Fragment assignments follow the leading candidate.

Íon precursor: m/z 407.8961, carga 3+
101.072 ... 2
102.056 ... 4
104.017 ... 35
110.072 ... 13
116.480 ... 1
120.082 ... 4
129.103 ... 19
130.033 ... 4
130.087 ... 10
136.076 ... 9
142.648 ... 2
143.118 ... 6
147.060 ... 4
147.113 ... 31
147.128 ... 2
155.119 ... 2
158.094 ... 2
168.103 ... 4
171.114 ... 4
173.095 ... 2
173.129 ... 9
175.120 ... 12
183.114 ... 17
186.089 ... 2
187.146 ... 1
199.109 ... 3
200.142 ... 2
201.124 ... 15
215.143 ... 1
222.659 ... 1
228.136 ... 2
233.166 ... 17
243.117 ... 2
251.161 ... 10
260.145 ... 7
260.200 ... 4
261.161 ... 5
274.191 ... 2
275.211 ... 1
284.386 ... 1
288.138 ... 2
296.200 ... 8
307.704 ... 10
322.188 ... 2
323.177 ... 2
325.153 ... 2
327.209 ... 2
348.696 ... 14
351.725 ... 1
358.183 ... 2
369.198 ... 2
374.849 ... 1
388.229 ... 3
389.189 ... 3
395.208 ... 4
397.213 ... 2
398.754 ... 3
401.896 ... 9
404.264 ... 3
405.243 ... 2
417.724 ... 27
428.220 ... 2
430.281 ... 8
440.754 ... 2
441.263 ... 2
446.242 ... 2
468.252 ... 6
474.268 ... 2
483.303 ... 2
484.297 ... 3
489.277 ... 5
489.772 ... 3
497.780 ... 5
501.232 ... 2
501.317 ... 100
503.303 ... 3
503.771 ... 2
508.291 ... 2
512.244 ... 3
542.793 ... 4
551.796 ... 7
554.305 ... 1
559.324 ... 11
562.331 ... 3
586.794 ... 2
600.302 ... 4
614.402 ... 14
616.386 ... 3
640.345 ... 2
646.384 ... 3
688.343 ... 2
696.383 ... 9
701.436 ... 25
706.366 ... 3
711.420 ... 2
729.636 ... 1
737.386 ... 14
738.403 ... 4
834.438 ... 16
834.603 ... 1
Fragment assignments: 175.12 [y1], 274.19 [y2], 430.28 [y4], 559.32 [y5], 696.38 [y6], 348.70 [y6++], 405.24 [y7++], 440.75 [y8++], 497.78 [y9++], 228.14 [b2], 158.09 [y1-NH3], 325.15 [b3-NH3], 395.21 [b4-H2O], 508.29 [b5-H2O], 323.18 [b6-H2O++], 101.07 [a1], 200.14 [a2], 401.90 [parent-H2O+++], 102.06 [Imm-E], 110.07 [Imm-H]
Top candidate: QVNAIHEGVVR
Chance of being right: 99%
Other contenders: n/a
Mods: none | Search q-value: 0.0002 | Species: Acididesulfobacillus acetoxydans | Neutral mass: 1220.666 Da | Order taken from the database: Q1-V2, G8-V9

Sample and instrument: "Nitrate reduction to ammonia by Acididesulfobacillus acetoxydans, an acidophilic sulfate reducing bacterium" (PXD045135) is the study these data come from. Source organism: Acididesulfobacillus acetoxydans. Sample conditions: strain: DSM 29876; material: cells; medium: anoxic basal medium with glycerol and yeast extract; time: mid-exponential phase; treatment: nitrate as electron acceptor (20 mM nitrate). Digestion: trypsin. Spectra were recorded on Orbitrap Exploris 480 using HCD fragmentation.